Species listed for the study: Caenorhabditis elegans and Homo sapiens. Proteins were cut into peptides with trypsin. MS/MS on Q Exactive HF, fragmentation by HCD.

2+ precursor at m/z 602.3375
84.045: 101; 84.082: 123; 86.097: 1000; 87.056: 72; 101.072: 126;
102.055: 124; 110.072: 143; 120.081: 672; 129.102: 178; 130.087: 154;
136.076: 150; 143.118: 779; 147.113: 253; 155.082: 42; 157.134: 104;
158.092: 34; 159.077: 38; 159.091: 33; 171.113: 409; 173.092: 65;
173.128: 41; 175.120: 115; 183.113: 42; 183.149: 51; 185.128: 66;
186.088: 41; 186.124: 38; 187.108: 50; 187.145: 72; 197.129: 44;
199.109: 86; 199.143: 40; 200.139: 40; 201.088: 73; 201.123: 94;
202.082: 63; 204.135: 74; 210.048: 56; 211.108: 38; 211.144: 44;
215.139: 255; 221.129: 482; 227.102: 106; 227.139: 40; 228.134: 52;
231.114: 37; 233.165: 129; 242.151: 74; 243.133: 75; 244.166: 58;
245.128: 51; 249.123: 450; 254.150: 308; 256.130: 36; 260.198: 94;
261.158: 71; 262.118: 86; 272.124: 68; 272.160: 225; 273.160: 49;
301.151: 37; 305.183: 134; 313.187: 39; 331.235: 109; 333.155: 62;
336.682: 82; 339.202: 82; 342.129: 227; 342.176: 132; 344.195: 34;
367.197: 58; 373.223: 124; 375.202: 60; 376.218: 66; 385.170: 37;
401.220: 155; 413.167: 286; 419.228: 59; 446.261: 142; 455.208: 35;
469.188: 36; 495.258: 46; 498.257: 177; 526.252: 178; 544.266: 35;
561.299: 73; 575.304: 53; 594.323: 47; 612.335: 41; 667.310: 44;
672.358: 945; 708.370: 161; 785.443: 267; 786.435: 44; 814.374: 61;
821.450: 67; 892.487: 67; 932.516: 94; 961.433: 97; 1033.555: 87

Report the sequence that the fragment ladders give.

Precursor m/z 602.3375 at 2+ works out to 1202.660 Da neutral mass.

y fragments, read from the C-terminus, starting with one water and one proton (19.018):
y1 147.113: +128.095 = K
y2 260.198: +113.085 = L/I
y3 331.235: +71.037 = A
y4 446.261: +115.026 = D
y5 575.304: +129.043 = E
y6 672.358: +97.054 = P
y7 785.443: +113.085 = L/I
y8 932.516: +147.073 = F
y9 1033.555: +101.039 = T
Mass difference, last y ion to MH+: 170.11 = perhaps A + V, or G + L/I (order unknown)

b ions read from the N-terminal end; the starting point is a proton (1.007):
b2 171.113: +170.106 = perhaps A + V, or G + L/I (order unknown)
b3 272.160: +101.047 = T
b4 419.228: +147.068 = F

Sequence with mass gaps: {170.106}TFLPEDALK. L is written for L/I.

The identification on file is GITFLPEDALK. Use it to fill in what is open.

170.106: GI, 170.106 by calculation
Whole peptide: calculated 1202.655 Da, measured 1202.660.

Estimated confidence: very high
Matched peaks: E-18 immonium (84.045), K-17 immonium (84.082), L/I immonium (86.097), E immonium (102.055), F immonium (120.081), y1-18 (129.102), y1-17 (130.087), a2 (143.118), y1 (147.113), int. AL-28 (157.134), b2 (171.113), int. LP-28 (183.149), int. AL (185.128), int. IT-28 (187.145), int. IT-18 (197.129), int. PE-28 (199.109), int. LP (211.144), int. IT (215.139), int. TF-28 (221.129), int. PE (227.102), int. TF-18 (231.114), int. FL-28 (233.165), a3 (244.166), int. TF (249.123), b3-18 (254.150), y2 (260.198), int. FL (261.158), b3 (272.160), y3 (331.235), y6^2 (336.682), int. PED (342.129), b4-18 (401.220), int. PEDA (413.167), b4 (419.228), y4 (446.261), int. PEDAL (526.252), y5 (575.304), y6 (672.358), y7 (785.443), y8 (932.516), y9 (1033.555)